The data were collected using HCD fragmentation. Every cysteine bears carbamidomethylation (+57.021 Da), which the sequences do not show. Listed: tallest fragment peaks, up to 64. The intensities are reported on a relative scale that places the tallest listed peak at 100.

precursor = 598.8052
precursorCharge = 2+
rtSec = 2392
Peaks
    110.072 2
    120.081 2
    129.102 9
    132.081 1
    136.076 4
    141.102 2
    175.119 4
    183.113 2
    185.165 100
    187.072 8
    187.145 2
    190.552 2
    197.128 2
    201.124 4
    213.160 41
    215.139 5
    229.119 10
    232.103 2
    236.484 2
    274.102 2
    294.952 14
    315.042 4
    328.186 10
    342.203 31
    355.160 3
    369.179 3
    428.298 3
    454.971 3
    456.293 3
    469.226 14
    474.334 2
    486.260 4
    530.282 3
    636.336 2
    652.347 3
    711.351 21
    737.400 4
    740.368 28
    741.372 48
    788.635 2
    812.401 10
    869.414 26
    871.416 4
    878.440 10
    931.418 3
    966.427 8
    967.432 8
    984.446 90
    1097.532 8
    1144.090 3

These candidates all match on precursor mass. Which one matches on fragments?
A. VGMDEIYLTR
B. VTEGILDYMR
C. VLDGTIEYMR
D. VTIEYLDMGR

Candidate C. Matched fragment ions of the b and y series: 2 for A, 4 for B, 10 for C and 3 for D.

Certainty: 90%
Fragment annotation:
y1	175.12
y3	469.23
y5	711.35
y6	812.40
y7	869.41
y8	984.45
y9	1097.53
b2	213.16
b3	328.19
b5	486.26
y8-H2O	966.43
y8-NH3	967.43
a2	185.17
int. TI-CO	187.15
int. TI-H2O	197.13
int. LD-CO	201.12
int. TI	215.14
int. LD	229.12
int. DGT	274.10
Y immonium	136.08